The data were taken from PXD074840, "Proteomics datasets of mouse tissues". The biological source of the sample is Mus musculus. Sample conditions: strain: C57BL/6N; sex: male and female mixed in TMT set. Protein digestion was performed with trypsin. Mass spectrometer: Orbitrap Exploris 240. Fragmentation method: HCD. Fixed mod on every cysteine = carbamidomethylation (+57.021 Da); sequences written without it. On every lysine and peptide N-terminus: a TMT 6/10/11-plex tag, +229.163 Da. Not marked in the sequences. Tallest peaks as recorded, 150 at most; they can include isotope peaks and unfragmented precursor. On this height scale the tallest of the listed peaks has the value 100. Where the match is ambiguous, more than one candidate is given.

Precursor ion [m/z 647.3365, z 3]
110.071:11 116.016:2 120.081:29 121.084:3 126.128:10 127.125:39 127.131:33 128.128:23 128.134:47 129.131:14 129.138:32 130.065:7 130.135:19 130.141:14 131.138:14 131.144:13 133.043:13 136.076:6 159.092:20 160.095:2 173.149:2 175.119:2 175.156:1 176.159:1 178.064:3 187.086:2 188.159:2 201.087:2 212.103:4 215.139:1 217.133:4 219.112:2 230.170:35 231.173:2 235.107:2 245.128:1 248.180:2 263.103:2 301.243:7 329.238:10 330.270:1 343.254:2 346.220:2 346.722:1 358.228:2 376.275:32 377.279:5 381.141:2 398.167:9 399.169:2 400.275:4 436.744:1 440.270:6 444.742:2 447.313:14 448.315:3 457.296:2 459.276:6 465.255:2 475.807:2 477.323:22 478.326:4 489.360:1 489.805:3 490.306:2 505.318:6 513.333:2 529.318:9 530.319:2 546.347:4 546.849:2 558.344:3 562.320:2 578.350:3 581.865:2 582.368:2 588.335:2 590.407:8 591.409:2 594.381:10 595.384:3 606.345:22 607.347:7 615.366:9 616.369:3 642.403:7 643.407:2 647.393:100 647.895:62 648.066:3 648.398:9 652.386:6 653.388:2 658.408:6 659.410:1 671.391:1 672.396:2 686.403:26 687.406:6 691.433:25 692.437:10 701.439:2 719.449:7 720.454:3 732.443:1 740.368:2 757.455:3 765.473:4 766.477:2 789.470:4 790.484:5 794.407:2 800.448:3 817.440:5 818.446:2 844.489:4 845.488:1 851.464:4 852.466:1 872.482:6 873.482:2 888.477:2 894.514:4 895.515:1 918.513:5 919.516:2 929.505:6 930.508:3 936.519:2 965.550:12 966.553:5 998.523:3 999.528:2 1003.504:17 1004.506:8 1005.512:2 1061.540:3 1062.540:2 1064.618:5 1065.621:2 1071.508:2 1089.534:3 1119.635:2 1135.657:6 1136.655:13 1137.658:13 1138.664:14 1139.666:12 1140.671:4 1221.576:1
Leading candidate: LNTGAWGCCPFAK
Confidence: firm, 99%
Alternative assignments: none
Modified residues: only the fixed ones
Chemical formula: C81[13C]8H136N20[15N]2O22S2
Calculated mass: 1938.9850 Da
Source protein: Progranulin (Grn, P28798)
Position in protein: 297-309
Taxon: Mus musculus
Neutral mass: 1938.988 Da
Labelled peaks: 376.275 [y1], 447.313 [y2], 594.381 [y3], 691.433 [y4], 346.220 [y4²⁺], 851.464 [y5], 343.254 [b1], 457.296 [b2], 558.344 [b3], 615.366 [b4], 686.403 [b5], 872.482 [b6], 929.505 [b7], 1089.534 [b8], 440.270 [b2-NH3], 658.408 [a5], 844.489 [a6], 1061.540 [a8], 120.081 [imm F], 133.043 [imm C(cam)], 159.092 [imm W], 230.170 [cleaved tag], 126.128 [tag reporter], 127.125 [tag reporter], 127.131 [tag reporter], 128.128 [tag reporter], 128.134 [tag reporter], 129.131 [tag reporter], 129.138 [tag reporter], 130.135 [tag reporter], 130.141 [tag reporter], 131.138 [tag reporter], 131.144 [tag reporter], 121.084 [imm F+i], 160.095 [imm W+i], 231.173 [cleaved tag+i], 346.722 [y4²⁺+i], 377.279 [y1+i], 448.315 [y2+i], 595.384 [y3+i], 616.369 [b4+i], 659.410 [a5+i], 687.406 [b5+i], 692.437 [y4+i], 845.488 [a6+i], 852.466 [y5+i], 873.482 [b6+i], 930.508 [b7+i], 1062.540 [a8+i]
Probable second peptide in the scan: VAELFEK, 2+, precursor 647.40. Ions: 400.275 [b2], 505.318 [y2], 529.318 [b3], 642.403 [b4], 652.386 [y3], 765.473 [y4], 789.470 [b5], 894.514 [y5], 918.513 [b6], 965.550 [y6]